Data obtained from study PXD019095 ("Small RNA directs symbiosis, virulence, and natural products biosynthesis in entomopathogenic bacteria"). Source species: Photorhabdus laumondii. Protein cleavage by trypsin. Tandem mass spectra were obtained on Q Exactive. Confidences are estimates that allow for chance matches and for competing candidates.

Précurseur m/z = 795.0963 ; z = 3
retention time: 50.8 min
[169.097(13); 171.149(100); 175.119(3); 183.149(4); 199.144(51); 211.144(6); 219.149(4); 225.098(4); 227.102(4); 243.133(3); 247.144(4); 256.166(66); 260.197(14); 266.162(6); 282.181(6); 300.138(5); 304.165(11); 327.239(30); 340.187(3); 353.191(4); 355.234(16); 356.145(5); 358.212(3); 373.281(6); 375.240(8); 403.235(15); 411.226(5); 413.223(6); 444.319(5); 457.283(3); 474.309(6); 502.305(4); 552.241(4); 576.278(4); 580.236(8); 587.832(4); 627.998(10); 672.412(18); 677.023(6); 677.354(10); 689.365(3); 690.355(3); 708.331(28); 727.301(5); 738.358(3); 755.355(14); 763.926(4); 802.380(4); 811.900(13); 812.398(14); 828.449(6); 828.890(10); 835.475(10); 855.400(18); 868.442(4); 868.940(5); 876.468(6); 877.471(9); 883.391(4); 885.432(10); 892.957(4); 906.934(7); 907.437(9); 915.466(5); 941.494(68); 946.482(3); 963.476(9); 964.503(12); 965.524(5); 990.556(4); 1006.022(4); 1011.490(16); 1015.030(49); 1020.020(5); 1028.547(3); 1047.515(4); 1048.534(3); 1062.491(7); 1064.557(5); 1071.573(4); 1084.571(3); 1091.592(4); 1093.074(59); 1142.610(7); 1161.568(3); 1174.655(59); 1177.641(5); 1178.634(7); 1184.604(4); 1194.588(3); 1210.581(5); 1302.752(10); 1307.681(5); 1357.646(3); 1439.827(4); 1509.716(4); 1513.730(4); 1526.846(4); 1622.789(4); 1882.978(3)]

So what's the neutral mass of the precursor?
2382.267 Da, from (m/z − 1.00728) × 3.

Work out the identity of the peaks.
260.197: y2+ +IK
373.281: y3+ +I
444.319: y4+ +A
672.412: y6+ +PM
835.475: y7+ +Y
1174.655: y10+ +PIE
587.832: y10++
1302.752: y11+ +K
1526.846: y13+ +SH
763.926: y13++
828.449: y14++ +E
941.494: y16++ +PE
1015.030: y17++ +F
1064.557: y18++ +V
1093.074: y19++ +G
1142.610: y20++ +V
199.144: b2+ +VV
256.166: b3+ +G
355.234: b4+ +V
502.305: b5+ +F
171.149: a2+
327.239: a4+
474.309: a5+
183.149: internal PI-CO
211.144: internal PI
219.149: internal VF-CO
225.098: internal SH
227.102: internal PE
243.133: internal IE
247.144: internal VF
266.162: internal HK
300.138: internal PMA
304.165: internal GVF
340.187: internal PIE
353.191: internal SHK
356.145: internal PEE
403.235: internal VGVF
413.223: internal PMAI
580.236: internal PEESH
708.331: internal PEESHK

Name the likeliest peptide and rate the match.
{"VVGVFPEESHKPIEYPMAIIK": "99%"}